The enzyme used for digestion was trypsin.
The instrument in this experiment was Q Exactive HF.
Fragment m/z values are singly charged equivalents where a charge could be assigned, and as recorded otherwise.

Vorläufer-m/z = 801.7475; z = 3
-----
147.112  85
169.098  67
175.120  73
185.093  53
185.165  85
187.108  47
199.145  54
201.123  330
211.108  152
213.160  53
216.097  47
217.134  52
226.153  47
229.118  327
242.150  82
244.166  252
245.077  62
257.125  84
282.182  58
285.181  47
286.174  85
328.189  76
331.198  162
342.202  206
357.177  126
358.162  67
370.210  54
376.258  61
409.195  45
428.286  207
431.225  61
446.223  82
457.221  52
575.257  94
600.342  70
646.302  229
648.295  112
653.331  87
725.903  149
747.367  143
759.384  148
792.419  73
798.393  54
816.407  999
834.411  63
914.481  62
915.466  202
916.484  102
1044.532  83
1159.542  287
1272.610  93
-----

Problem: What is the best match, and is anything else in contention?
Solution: DLQQYVSVVVLDEVGLAEDSPK 99%

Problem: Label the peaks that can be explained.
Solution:
147.112 → y1
244.166 → y2
331.198 → y3
446.223 → y4
575.257 → y5
646.302 → y6
759.384 → y7
816.407 → y8
915.466 → y9
1044.532 → y10
1159.542 → y11
1272.610 → y12
229.118 → b2
357.177 → b3
648.295 → b5
747.367 → b6
834.411 → b7
226.153 → y2-18
798.393 → y8-18
211.108 → b2-18
201.123 → a2
169.098 → int. VS-18
185.093 → int. SP
185.165 → int. VL-28
187.108 → int. VS
199.145 → int. VV
213.160 → int. VL
242.150 → int. LQ
245.077 → int. DE
257.125 → int. QQ
286.174 → int. VSV
358.162 → int. LDE
370.210 → int. LQQ

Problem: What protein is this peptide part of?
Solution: E3 ubiquitin-protein ligase RNF213 (RNF213, Q63HN8), residues 2833 to 2854.

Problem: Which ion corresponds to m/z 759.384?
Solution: The ion at m/z 759.384 is y7, corresponding to the last 7 residues (LAEDSPK), charge 1+.

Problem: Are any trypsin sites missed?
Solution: There are none.